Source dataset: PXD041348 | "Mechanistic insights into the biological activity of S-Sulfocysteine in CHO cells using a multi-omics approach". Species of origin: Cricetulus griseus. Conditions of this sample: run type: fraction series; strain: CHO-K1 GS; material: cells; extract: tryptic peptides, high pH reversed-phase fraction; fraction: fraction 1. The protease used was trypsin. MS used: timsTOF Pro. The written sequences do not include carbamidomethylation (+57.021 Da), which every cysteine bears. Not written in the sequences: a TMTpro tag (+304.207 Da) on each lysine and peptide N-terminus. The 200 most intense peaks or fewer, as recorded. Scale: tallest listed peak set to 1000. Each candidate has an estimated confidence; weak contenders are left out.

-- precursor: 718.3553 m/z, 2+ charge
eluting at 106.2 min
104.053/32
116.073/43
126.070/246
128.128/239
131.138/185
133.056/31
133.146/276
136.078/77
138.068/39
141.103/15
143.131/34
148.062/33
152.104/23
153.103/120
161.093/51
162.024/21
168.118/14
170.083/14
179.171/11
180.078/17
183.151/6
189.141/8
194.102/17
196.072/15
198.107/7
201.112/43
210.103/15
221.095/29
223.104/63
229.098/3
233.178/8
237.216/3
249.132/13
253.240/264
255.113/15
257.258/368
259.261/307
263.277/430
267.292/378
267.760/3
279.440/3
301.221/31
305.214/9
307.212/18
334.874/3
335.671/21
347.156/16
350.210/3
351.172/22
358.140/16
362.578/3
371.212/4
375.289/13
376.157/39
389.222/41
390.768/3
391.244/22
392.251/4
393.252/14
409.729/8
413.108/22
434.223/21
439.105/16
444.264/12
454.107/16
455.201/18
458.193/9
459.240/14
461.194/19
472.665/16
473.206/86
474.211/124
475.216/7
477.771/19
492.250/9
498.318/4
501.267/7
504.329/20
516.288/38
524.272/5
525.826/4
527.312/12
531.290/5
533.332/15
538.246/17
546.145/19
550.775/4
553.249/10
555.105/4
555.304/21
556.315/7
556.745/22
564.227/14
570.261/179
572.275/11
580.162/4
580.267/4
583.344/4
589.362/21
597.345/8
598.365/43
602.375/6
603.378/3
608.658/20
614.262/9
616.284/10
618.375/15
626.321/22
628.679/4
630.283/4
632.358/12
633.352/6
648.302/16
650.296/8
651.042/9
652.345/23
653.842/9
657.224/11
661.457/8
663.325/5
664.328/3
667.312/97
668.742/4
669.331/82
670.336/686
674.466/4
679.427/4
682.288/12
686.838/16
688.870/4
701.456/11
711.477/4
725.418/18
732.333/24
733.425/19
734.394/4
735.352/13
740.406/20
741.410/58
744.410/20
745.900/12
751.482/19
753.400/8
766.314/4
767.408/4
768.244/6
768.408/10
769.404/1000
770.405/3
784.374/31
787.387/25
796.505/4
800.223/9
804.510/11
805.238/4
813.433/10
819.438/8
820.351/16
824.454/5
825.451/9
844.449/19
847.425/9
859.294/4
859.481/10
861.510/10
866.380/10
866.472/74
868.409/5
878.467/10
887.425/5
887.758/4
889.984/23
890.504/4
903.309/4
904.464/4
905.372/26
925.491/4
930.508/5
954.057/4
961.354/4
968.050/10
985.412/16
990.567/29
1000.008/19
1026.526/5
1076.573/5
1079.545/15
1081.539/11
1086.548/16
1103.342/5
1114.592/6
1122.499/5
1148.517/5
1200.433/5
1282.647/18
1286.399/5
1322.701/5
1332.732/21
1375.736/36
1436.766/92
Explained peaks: 148.062: y1+ +E | 376.157: y3+ +PM | 473.206: y4+ +P | 570.261: y5+ +P | 667.312: y6+ +P | 555.304: b2+ +SY | 670.336: b3+ +D | 769.404: b4+ +V | 866.472: b5+ +P | 358.140: y3-H2O+ | 455.201: y4-H2O+ | 527.312: a2+ | 741.410: a4+ | 475.216: internal YDVP | 104.053: immonium M | 136.078: immonium Y | 305.214: tag ion | 128.128: reporter | 131.138: reporter | 133.146: reporter | 770.405: b4+ M+1
Top candidate: SYDVPPPPME
Estimated confidence: 0.99
Other candidates: nothing close
Modified residues: only the fixed ones
Theoretical neutral mass: 1434.7026 Da
Matched intensity: 40%
Cleavage: one end was not made by the enzyme